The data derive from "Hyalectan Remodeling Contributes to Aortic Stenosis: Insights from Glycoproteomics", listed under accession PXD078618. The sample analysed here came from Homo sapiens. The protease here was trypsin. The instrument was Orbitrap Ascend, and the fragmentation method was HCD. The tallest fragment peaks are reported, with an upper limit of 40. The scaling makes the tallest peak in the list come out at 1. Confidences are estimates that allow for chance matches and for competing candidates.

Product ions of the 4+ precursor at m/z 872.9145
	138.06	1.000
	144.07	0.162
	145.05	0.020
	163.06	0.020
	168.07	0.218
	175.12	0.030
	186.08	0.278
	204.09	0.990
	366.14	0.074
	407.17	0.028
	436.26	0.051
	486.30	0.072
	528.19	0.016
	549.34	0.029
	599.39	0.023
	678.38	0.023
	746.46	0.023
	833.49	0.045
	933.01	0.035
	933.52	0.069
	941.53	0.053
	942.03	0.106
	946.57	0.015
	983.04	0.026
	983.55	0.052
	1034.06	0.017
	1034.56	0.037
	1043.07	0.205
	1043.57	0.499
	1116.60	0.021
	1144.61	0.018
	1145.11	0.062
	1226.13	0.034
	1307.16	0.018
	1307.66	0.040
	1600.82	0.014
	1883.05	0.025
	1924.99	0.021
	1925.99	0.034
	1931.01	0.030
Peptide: [TMTpro]-MIEN[Glycan:HexNAc4Hex4Fuc1]GSLSFLPTLR (90%)
Precursor error: +1.9 ppm; Bond coverage: 9 of 13; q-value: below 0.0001; Organism: Homo sapiens; Neutral mass: 3487.629 Da
Fragment assignments: 138.06 is HexNAc fragment, 144.07 is HexNAc fragment, 168.07 is HexNAc-2H2O, 175.12 is y1, 186.08 is HexNAc-H2O, 204.09 is HexNAc, 366.14 is HexHexNAc, 436.26 is b1, 486.30 is y4, 528.19 is Hex2HexNAc, 549.34 is b2, 599.39 is y5, 678.38 is b3, 746.46 is y6, 833.49 is y7, 941.53 is Y0^2+, 942.03 is Y0^2+ isotope, 946.57 is y8, 1043.07 is Y1^2+, 1043.57 is Y1^2+ isotope, 1144.61 is Y2^2+